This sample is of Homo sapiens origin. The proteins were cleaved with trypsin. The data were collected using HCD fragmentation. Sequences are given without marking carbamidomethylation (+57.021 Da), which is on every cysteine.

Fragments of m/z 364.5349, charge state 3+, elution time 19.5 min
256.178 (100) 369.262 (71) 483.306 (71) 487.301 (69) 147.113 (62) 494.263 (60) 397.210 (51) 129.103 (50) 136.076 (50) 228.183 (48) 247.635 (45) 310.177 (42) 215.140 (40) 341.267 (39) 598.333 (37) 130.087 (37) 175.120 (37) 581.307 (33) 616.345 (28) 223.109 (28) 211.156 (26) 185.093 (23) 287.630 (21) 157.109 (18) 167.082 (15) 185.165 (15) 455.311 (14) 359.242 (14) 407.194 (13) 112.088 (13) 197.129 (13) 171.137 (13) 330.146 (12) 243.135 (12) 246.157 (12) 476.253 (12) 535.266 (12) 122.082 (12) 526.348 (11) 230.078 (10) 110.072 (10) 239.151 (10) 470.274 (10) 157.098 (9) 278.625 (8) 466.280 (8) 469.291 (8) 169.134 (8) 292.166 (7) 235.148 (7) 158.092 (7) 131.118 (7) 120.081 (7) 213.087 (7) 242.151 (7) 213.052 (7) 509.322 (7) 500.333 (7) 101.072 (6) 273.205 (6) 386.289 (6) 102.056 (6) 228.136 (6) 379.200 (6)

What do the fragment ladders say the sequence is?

Charge 3+ and m/z 364.5349 put the neutral mass of the precursor at 1090.583 Da.

y series read C-terminus first; origin at water plus a proton (19.018):
y1 147.113: +128.095 = K
y2 310.177: +163.064 = Y
y3 397.210: +87.033 = S
y4 494.263: +97.053 = P
The whole peptide (MH+) lies 597.33 above the last y ion, matching a gap that this step does not resolve

b fragments, read from the N-terminus, starting with one proton (1.007):
b2 256.178: +255.171 = possibly R + V
b3 369.262: +113.084 = L/I
b4 483.306: +114.044 = N
b5 598.333: +115.027 = D

What the steps support is [255.171 Da]LNDPSYK; they leave the rest open. L is written for L/I.

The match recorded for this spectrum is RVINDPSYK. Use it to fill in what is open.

255.171 Da is RV, whose residues add up to 255.170.
Its calculated mass is 1090.577 Da, and the precursor gives 1090.583.

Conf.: firm, 99%
Assignments:
immonium R-NH3	112.088
y1-H2O	129.103
y1-NH3	130.087
immonium Y	136.076
y1	147.113
internal PS-CO	157.098
internal PS-H2O	167.082
internal PS	185.093
internal DP	213.087
internal IN	228.136
a2	228.183
internal ND	230.078
b2-NH3	239.151
y4²⁺	247.635
b2	256.178
y2-H2O	292.166
y2	310.177
a3	341.267
b3	369.262
y3-H2O	379.200
y3	397.210
a4	455.311
b4-NH3	466.280
y4-H2O	476.253
b4	483.306
y4	494.263
b5-NH3	581.307
b5	598.333